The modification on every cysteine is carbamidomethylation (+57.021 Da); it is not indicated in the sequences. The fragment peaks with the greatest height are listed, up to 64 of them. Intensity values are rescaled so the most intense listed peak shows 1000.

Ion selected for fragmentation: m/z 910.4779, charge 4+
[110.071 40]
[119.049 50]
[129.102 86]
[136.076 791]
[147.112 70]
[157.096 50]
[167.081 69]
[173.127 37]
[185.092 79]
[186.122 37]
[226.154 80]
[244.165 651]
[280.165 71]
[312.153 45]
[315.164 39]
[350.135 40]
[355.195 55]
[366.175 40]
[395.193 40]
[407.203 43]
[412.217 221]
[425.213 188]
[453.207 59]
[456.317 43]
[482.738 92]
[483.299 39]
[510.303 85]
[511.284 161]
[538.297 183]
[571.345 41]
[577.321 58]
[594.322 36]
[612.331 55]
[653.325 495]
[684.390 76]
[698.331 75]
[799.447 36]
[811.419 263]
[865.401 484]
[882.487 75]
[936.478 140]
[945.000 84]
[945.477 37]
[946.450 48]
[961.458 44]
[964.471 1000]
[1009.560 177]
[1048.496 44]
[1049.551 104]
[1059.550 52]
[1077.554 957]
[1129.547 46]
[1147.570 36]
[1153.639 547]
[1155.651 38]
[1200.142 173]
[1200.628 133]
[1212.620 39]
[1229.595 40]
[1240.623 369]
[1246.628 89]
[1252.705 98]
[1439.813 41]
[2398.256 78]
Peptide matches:
1. SLSHIDPDVLYPSLNVTSFDSVVPEKLDDLVPK | highly likely
PTMs: none
Error: +1.6 ppm
Backbone bonds with an ion: 15 of 32
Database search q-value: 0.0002
Stretches of unproven order: S1-H4, P7-D8, P12-V16, T17-V22, P24-K26, L27-D28, L30-V31
Annotation:
ion	m/z
b9	964.47
b10	1077.55
imm(Y)	136.08
y2	244.17
y10	1153.64
b6	653.33
b8	865.40
b11	1240.62
PSLN internal	412.22
b4	425.21
b5	538.30
y22 2+	1200.14
PSLNV internal	511.28
y17-NH3 2+	936.48
y11	1252.71
b9 2+	482.74
y1-H2O	129.10
a5	510.30
y17 2+	945.00
y2-H2O	226.15
PS internal	185.09
PEKLDD internal	698.33
y1	147.11
PS-H2O internal	167.08
SHID internal	453.21
y10 2+	577.32
PSLNVT internal	612.33
PEK internal	355.20
b10-H2O	1059.55
PS-CO internal	157.10
b9-H2O	946.45
PDV internal	312.15
b4-H2O	407.20
y4	456.32
y5	571.35
imm(H)	110.07
SFD internal	350.14
HID internal	366.18
SLN internal	315.16
a11	1212.62
a2	173.13
y7	799.45

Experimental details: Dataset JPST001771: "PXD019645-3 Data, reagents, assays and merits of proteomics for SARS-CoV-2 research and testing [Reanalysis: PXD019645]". Proteins were digested with trypsin. Spectra from Orbitrap Fusion Lumos.